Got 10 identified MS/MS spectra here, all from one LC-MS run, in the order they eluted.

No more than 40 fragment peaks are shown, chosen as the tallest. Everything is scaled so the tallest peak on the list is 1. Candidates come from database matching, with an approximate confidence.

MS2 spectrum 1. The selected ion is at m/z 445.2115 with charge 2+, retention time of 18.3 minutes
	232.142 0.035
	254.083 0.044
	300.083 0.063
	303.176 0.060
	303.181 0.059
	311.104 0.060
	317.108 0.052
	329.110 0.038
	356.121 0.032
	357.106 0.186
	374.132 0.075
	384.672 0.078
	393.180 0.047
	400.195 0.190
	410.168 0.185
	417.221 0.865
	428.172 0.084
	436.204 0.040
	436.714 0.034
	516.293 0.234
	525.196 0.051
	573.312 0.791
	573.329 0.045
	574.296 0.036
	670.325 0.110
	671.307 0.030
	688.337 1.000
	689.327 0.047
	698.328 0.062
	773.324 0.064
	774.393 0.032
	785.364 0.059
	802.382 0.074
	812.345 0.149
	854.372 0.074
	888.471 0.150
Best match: SNDGVNAGR, confident, 99%
Ions assigned:
y7: 688.337
y4: 417.221
y6: 573.312
y5: 516.293
y4-NH3: 400.195
b4-NH3: 357.106
y7-H2O: 670.325
b4: 374.132
y8: 802.382
b3-NH3: 300.083
y3: 303.176
y8-NH3: 785.364
b3: 317.108
y8-NH3++: 393.180
precursor-H2O++: 436.204
y2: 232.142
b4-H2O: 356.121
y7-NH3: 671.307

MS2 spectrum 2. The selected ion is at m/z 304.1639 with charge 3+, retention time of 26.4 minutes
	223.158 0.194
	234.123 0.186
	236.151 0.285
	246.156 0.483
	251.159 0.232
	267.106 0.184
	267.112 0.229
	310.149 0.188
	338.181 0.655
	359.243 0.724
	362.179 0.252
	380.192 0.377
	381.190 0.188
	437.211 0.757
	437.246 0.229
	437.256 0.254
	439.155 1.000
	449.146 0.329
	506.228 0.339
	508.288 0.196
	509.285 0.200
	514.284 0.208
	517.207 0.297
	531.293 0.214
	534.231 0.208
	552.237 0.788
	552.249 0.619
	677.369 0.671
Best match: LHEGDLAR, probable, 90%
Ions assigned:
internal HEGD: 439.155
b5: 552.237
b4: 437.211
y3: 359.243
y2: 246.156
b3: 380.192
b3-H2O: 362.179
y5: 531.293
b5-H2O: 534.231
a2: 223.158

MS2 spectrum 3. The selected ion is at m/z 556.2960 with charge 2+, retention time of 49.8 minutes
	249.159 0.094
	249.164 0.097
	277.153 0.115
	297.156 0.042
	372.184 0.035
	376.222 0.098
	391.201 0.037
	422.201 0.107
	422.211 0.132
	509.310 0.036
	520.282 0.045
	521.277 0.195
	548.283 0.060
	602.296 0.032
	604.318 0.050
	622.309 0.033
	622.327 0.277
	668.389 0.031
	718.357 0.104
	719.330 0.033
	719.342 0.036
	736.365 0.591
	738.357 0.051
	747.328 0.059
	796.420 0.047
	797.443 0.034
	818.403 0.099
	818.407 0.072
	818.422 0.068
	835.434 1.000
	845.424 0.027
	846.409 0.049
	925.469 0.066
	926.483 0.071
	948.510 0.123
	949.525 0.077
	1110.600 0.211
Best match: YLVNTVGMSK, confident, 99%
Ions assigned:
y8: 835.434
y7: 736.365
y6: 622.327
y5: 521.277
y4: 422.211
y9: 948.510
b2: 277.153
y7-H2O: 718.357
b3: 376.222
a2: 249.159
y8-NH3: 818.407
y6-H2O: 604.318
y7-NH3: 719.342

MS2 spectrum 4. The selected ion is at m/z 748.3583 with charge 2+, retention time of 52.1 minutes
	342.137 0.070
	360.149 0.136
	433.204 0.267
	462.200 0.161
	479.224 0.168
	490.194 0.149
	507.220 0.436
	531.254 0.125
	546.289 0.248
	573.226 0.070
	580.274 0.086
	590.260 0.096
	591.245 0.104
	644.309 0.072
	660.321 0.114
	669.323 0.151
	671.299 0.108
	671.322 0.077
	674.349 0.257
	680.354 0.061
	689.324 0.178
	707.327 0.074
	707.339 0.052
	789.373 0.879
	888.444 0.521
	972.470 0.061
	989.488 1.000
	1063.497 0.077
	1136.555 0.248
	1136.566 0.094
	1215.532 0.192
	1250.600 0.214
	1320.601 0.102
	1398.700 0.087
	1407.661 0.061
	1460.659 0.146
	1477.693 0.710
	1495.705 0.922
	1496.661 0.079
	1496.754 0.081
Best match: SASNFTVDQIEER, confident, 99%
Ions assigned:
y8: 989.488
precursor: 1495.705
y6: 789.373
y7: 888.444
b5: 507.220
y3: 433.204
y5: 674.349
y4: 546.289
y9: 1136.555
y10: 1250.600
b7-H2O: 689.324
a5: 479.224
y11++: 669.323
b5-NH3: 490.194
b4: 360.149
y11-H2O++: 660.321
b6-NH3: 591.245
y11-NH3: 1320.601
b6-H2O: 590.260
b10: 1063.497
b4-H2O: 342.137
y8-NH3: 972.470
b7: 707.339

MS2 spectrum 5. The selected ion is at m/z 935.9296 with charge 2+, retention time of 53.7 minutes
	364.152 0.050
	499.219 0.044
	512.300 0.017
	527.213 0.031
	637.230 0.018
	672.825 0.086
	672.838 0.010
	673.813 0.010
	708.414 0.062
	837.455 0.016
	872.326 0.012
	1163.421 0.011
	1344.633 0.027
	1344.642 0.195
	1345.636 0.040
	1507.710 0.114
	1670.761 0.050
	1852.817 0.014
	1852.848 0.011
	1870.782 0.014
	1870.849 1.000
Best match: AEYYPSC[+57.0215]YEPVSHLR, probable, 90%
Ions assigned:
precursor: 1870.849
y12: 1507.710
y11++: 672.825
y6: 708.414
y13: 1670.761
b3: 364.152
a4: 499.219
y11 isotope: 1345.636
b4: 527.213
y11: 1344.633
internal PSC[+57.0215]YE: 637.230
y4: 512.300
y7: 837.455
b9: 1163.421

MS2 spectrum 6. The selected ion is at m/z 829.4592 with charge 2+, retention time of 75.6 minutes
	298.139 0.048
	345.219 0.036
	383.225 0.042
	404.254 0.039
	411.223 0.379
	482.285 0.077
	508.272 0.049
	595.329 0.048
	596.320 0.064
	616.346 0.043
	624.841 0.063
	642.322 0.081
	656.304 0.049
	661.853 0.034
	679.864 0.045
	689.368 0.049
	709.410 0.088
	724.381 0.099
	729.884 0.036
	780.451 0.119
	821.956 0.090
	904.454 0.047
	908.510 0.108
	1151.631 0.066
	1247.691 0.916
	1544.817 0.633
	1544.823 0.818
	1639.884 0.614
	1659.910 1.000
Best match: LPAEPLEQALNHLGR, confident, 99%
Ions assigned:
y11: 1247.691
y14: 1544.817
b4: 411.223
y7: 780.451
y8: 908.510
y13++: 724.381
y6: 709.410
y4: 482.285
y5: 596.320
b5: 508.272
internal PAE: 298.139
y12-H2O++: 679.864
y3: 345.219

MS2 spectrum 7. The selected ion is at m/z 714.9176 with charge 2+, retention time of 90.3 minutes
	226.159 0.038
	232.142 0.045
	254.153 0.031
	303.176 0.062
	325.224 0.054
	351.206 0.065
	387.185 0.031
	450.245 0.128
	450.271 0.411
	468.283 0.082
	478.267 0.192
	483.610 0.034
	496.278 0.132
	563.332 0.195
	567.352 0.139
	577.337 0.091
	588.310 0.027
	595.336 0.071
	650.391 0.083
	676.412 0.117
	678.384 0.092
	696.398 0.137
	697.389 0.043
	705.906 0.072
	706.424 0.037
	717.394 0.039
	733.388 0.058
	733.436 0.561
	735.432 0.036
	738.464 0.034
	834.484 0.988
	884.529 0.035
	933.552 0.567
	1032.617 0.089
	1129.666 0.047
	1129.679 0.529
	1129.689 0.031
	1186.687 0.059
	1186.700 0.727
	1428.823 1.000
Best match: ELGPVVTGLLFAGR, confident, 99%
Ions assigned:
precursor: 1428.823
y8: 834.484
y12: 1186.700
y9: 933.552
y7: 733.436
y11: 1129.679
y5: 563.332
b5-H2O: 478.267
a6: 567.352
b7: 696.398
b5: 496.278
y4: 450.245
y6: 676.412
b7-H2O: 678.384
b6-H2O: 577.337
y10: 1032.617
y13++: 650.391
a5: 468.283
precursor-H2O++: 705.906
b6: 595.336
y3: 303.176
y2: 232.142

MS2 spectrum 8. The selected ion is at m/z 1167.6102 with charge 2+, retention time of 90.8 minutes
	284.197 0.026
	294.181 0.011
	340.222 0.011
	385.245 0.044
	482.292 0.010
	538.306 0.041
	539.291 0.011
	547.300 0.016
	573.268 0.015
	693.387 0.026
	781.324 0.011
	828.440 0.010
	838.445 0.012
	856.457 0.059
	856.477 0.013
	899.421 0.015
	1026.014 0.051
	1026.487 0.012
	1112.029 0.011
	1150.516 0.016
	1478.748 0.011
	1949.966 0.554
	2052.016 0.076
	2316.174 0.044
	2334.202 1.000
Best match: GLITPPNYPINEGTSLEPFFK, probable, 90%
Ions assigned:
precursor: 2334.202
y17: 1949.966
b8: 856.457
y18++: 1026.014
b4: 385.245
y4: 538.306
b3: 284.197
b7: 693.387
b8-H2O: 838.445
y2: 294.181
y13: 1478.748
b5: 482.292

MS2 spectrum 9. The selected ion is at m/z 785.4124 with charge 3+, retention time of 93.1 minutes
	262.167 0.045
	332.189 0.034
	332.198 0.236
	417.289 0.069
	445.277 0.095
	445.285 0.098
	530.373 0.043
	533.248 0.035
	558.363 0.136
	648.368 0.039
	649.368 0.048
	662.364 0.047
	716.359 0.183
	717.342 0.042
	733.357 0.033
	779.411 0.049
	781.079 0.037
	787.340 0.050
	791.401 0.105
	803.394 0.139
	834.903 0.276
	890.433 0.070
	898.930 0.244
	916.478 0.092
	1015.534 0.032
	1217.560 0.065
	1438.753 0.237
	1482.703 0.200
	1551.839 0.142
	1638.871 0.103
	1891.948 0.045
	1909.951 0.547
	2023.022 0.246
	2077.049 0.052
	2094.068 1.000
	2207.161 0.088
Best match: FLALLQSVQHWDISPSDELR, confident, 99%
Ions assigned:
y18: 2094.068
y16: 1909.951
y14++: 834.903
y17: 2023.022
y15++: 898.930
b12: 1438.753
b3: 332.198
y12: 1482.703
y6: 716.359
b13: 1551.839
y7: 803.394
b5: 558.363
b14: 1638.871
b4: 445.277
y8: 916.478
y19: 2207.161
y15-NH3++: 890.433
a4: 417.289
y18-NH3: 2077.049
precursor-H2O+++: 779.411
b11++: 662.364
y16-H2O: 1891.948
a5: 530.373

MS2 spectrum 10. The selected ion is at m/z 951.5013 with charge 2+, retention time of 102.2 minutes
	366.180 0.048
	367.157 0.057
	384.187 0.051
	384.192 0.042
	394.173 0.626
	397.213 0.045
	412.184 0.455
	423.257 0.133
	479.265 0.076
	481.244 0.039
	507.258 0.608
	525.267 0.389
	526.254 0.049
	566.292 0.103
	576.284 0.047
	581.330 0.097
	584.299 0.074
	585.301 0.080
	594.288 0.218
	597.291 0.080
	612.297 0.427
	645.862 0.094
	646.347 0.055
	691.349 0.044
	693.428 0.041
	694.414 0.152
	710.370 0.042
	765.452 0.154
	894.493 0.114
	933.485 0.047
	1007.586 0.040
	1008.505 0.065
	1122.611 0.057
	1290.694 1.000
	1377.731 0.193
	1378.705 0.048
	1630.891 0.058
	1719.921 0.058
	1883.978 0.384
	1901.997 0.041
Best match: [-17.0265]-QAAGTLSPADLEALSAYLK, confident, 99%
Ions assigned:
y12: 1290.694
b5-H2O: 394.173
b6-H2O: 507.258
b5: 412.184
b7: 612.297
b6: 525.267
b7-H2O: 594.288
y13: 1377.731
y7: 765.452
y6: 694.414
y3: 423.257
y8: 894.493
y5: 581.330
y12++: 645.862
internal PADLEA: 597.291
b11: 1008.505
y17: 1719.921
y16-H2O: 1630.891
y10: 1122.611
a5: 384.187
internal PADLE: 526.254
b8-H2O: 691.349
precursor: 1901.997
y9: 1007.586

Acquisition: Protease used: trypsin. The instrument was timsTOF HT.